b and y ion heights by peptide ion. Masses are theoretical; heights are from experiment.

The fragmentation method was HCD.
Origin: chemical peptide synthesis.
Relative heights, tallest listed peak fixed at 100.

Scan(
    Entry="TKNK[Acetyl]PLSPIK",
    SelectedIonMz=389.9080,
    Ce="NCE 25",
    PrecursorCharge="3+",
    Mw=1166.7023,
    peak_list={654.419: (100, "y6"), 444.282: (97, "y4"), 514.298: (56, "b4"), 357.250: (55, "y3"), 327.713: (39, "y6(2+)"), 257.653: (36, "b4(2+)"), 557.366: (35, "y5"), 147.113: (24, "y1"), 230.150: (22, "b2"), 306.179: (22, "b5(2+)"), 533.835: (20, "y9(2+)"), 611.351: (12, "b5"), 344.193: (11, "b3"), 362.721: (11, "b6(2+)"), 260.197: (10, "y2"), 406.237: (10, "b7(2+)"), 179.128: (6, "y3(2+)"), 222.644: (5, "y4(2+)"), 412.766: (4, "y7(2+)"), 724.435: (4, "b6"), 454.764: (3, "b8(2+)"), 811.467: (3, "b7"), 469.787: (2, "y8(2+)")}
)

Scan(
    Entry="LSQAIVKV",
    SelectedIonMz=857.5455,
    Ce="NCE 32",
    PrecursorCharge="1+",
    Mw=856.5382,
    peak_list={400.219: (100, "b4"), 513.303: (34, "b5"), 329.182: (21, "b3"), 246.181: (19, "y2"), 345.250: (12, "y3"), 612.372: (11, "b6"), 458.334: (7, "y4"), 529.371: (6, "y5"), 744.461: (3, "y7"), 657.429: (2, "y6"), 740.466: (2, "b7"), 201.123: (1, "b2")}
)

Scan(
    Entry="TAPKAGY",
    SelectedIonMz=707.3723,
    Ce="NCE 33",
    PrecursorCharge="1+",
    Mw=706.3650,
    peak_list={535.287: (100, "y5"), 469.277: (20, "b5"), 438.235: (10, "y4"), 526.298: (5, "b6"), 398.240: (4, "b4"), 606.325: (4, "y6"), 173.092: (3, "b2"), 310.140: (3, "y3"), 182.081: (2, "y1"), 270.145: (2, "b3")}
)

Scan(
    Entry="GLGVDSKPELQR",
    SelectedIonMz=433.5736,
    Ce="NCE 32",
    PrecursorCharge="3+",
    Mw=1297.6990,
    peak_list={642.357: (100, "y5"), 564.804: (20, "y10(2+)"), 171.113: (16, "b2"), 486.759: (12, "y8(2+)"), 972.511: (9, "y8"), 321.682: (8, "y5(2+)"), 416.262: (8, "y3"), 175.119: (6, "y1"), 228.134: (6, "b3"), 429.246: (6, "y7(2+)"), 857.484: (6, "y7"), 385.730: (5, "y6(2+)"), 545.304: (5, "y4"), 770.452: (5, "y6"), 303.178: (2, "y2"), 536.293: (2, "y9(2+)")}
)

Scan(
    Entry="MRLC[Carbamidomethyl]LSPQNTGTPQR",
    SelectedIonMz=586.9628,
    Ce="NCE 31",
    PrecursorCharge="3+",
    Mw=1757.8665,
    peak_list={761.380: (100, "b6"), 773.390: (52, "y7"), 558.299: (49, "y5"), 659.347: (31, "y6"), 499.754: (27, "y9(2+)"), 400.230: (26, "y3"), 674.348: (25, "b5"), 986.491: (17, "b8"), 561.264: (15, "b4"), 998.501: (13, "y9"), 175.119: (11, "y1"), 381.193: (10, "b6(2+)"), 901.449: (9, "y8"), 200.619: (8, "y3(2+)"), 501.278: (7, "y4"), 601.294: (6, "b10(2+)"), 401.233: (5, "b3"), 429.720: (5, "b7(2+)"), 1100.534: (5, "b9"), 281.135: (4, "b4(2+)"), 493.749: (4, "b8(2+)"), 201.120: (3, "b3(2+)"), 288.149: (3, "b2"), 543.270: (3, "y10(2+)"), 550.771: (3, "b9(2+)"), 1085.533: (3, "y10"), 337.677: (2, "b5(2+)")}
)

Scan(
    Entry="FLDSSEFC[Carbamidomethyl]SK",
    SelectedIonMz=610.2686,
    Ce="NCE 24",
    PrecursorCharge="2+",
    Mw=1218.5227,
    peak_list={959.378: (100, "y8"), 261.160: (31, "b2"), 844.351: (18, "y7"), 376.187: (12, "b3"), 757.319: (11, "y6"), 1072.462: (8, "y9"), 541.244: (6, "y4"), 670.286: (6, "y5"), 394.175: (4, "y3"), 536.734: (4, "y9(2+)"), 234.145: (3, "y2"), 463.219: (3, "b4"), 147.113: (2, "y1")}
)

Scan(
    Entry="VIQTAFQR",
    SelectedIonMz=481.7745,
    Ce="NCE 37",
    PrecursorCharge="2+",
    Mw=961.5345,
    peak_list={750.389: (100, "y6"), 622.331: (72, "y5"), 521.283: (34, "y4"), 175.119: (27, "y1"), 450.246: (26, "y3"), 303.178: (16, "y2"), 213.160: (15, "b2"), 863.473: (9, "y7"), 341.218: (3, "b3")}
)

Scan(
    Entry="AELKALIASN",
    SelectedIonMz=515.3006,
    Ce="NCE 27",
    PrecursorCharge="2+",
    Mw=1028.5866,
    peak_list={739.471: (100, "b7"), 133.061: (92, "y1"), 220.093: (75, "y2"), 201.087: (65, "b2"), 626.387: (65, "b6"), 810.508: (65, "b8"), 291.130: (29, "y3"), 897.540: (28, "b9"), 829.514: (23, "y8"), 405.758: (17, "b8(2+)"), 513.303: (15, "b5"), 370.239: (11, "b7(2+)"), 449.274: (11, "b9(2+)"), 314.171: (10, "b3"), 404.214: (9, "y4"), 716.430: (8, "y7"), 442.266: (6, "b4"), 588.335: (2, "y6"), 517.298: (1, "y5")}
)

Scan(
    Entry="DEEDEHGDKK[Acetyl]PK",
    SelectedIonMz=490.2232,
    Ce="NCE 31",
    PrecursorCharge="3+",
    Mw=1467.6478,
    peak_list={612.796: (100, "y10(2+)"), 548.275: (47, "y9(2+)"), 244.166: (34, "y2"), 245.077: (32, "b2"), 426.240: (29, "y7(2+)"), 490.762: (21, "y8(2+)"), 714.414: (20, "y6"), 542.366: (11, "y4"), 677.318: (9, "y11(2+)"), 414.271: (8, "y3"), 357.711: (5, "y6(2+)"), 851.473: (5, "y7"), 657.393: (4, "y5"), 147.113: (3, "y1"), 271.687: (2, "y4(2+)"), 374.119: (2, "b3")}
)